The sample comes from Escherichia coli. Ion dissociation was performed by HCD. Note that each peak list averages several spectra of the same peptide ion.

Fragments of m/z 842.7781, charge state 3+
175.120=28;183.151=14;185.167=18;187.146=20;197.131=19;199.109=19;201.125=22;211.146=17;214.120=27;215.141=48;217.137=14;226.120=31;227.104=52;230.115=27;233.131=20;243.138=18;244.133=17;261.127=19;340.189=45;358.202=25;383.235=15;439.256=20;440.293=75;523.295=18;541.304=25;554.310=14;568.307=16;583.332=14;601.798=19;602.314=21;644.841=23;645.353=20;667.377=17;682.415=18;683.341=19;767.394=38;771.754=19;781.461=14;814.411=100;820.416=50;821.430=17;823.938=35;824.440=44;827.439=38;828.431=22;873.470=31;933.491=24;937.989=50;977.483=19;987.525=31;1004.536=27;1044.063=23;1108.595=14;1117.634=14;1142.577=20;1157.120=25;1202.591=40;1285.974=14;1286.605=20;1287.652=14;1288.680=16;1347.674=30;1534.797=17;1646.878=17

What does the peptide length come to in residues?
Residue count: 22.

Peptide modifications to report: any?
No modifications to list.

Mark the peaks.
y1 +R = 175.120, y4 +EHL = 554.310, y5 +E = 683.341, y6 +H = 820.416, y7 +I = 933.491, y8 +A = 1004.536, y9 +L = 1117.634, y11 +DD = 1347.674, y13^2 +SV = 767.394, y14 +L = 1646.878, y14^2 = 823.938, y15^2 +V = 873.470, y16^2 +E = 937.989, y17^2 +V = 987.525, y18^2 +L = 1044.063, y19^2 +E = 1108.595, y20^2 +P = 1157.120, y20^3 = 771.754, b2 +VN = 214.120, internal PEL = 340.189, internal PELV = 439.256, internal PELVE = 568.307, internal PELVEV = 667.377, y6 isotope = 821.430, y14^2 isotope = 824.440

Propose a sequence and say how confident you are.
- VNPELVEVLSVDDLAIHEEHLR (very high, 99%)